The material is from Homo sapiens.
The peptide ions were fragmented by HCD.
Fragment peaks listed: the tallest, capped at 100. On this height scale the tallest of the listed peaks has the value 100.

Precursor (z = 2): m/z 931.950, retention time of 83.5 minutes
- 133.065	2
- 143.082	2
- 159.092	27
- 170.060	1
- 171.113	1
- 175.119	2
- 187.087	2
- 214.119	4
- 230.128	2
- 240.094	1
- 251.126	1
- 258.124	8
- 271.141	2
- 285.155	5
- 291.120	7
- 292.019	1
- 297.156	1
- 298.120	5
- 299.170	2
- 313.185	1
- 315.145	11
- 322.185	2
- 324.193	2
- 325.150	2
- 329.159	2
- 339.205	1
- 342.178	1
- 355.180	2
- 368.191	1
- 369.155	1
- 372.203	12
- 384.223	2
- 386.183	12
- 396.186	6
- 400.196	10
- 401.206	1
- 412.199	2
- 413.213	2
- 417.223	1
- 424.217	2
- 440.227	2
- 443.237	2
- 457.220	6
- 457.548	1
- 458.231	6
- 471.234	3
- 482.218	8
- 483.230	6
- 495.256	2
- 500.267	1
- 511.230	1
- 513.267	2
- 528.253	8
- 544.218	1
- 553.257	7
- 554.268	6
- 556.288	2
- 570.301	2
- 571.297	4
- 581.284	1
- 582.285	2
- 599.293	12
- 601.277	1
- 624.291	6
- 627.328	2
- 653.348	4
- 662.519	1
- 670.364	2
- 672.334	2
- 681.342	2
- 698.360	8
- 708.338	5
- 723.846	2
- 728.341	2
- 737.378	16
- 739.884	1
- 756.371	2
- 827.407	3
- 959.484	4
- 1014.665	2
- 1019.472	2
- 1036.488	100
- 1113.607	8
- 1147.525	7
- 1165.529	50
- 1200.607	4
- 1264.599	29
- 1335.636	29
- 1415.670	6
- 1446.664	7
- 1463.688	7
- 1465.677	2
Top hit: AAAWQAVEPSDIAAC(+57.02)FR (0.99)
Mods: carbamidomethylation on C15 | Calculated mass: 1861.8781 Da | Residues the ladder does not order: P9-D11
Fragment ions: y1 (175.119) | y2 (322.185) | y3 (482.218) | y4 (553.257) | y5 (624.291) | y6 (737.378) | y9 (1036.488) | y10 (1165.529) | y11 (1264.599) | y12 (1335.636) | y13 (1463.688) | b2 (143.082) | b3 (214.119) | b4 (400.196) | b5 (528.253) | b6 (599.293) | b7 (698.360) | b8 (827.407) | y9-NH3 (1019.472) | y10-H2O (1147.525) | y13-NH3 (1446.664) | y13-NH3++ (723.846) | b5-NH3 (511.230) | b6-H2O (581.284) | b7-NH3 (681.342) | a4 (372.203) | a6 (571.297) | a7 (670.364) | internal AV (171.113) | internal AW-CO (230.128) | internal AW (258.124) | internal QAV (299.170) | internal WQ (315.145) | internal AAW (329.159) | internal AWQ (386.183) | internal AAWQ (457.220) | Imm-W (159.092)